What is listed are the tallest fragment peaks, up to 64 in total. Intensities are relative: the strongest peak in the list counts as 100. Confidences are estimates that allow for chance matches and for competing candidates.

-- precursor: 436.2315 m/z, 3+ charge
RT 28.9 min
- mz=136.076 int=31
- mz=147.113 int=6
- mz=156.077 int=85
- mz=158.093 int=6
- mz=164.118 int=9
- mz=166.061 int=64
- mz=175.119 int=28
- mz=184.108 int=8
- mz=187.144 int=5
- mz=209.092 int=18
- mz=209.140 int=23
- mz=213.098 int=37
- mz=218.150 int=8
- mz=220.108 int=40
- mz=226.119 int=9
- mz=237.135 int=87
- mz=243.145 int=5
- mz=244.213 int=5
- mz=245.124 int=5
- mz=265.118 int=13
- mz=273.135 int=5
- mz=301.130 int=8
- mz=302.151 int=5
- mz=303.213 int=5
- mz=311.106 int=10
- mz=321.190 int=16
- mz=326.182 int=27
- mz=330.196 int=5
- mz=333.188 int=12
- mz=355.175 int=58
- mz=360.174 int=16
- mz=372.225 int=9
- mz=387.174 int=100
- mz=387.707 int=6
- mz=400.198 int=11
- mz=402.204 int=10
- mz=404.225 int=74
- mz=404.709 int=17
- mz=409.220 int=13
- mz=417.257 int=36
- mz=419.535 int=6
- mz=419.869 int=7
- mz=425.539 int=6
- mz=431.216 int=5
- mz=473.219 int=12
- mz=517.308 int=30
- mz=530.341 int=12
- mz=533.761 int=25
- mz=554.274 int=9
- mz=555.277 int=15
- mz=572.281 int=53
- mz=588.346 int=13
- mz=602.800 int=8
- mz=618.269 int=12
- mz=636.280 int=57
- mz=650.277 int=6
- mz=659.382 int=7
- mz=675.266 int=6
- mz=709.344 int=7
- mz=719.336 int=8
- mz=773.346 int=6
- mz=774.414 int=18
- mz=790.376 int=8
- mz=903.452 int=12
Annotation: 175.12 -> y1 +R; 333.19 -> y3 +AS; 404.23 -> y4 +A; 517.31 -> y5 +I; 588.35 -> y6 +A; 719.34 -> b6; 360.17 -> b6^2; 790.38 -> b7 +A; 903.45 -> b8 +I; 158.09 -> y1-NH3; 245.12 -> y2-NH3; 555.28 -> b5-NH3; 773.35 -> b7-NH3
Proposed peptide: KITDNM[Oxidation]AIAASR, probability 90%
Modified residues: oxidation on M6
Formula: C53H95N17O19S
Matched intensity: 18%
Backbone bonds with an ion: 5 of 11
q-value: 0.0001
Stretches of unproven order: K1-M6, A10-S11

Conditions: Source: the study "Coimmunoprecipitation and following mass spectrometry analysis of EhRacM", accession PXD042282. Origin (species): Entamoeba histolytica HM-1:IMSS. Sample conditions: strain: HM-1:IMSS; material: trophozoites; genotype: HA-EhRacM overexpression; treatment: DSP crosslinking; medium: BIS medium; extract: anti-HA co-immunoprecipitation eluate. The protease used was trypsin. Spectra from Orbitrap Fusion Lumos.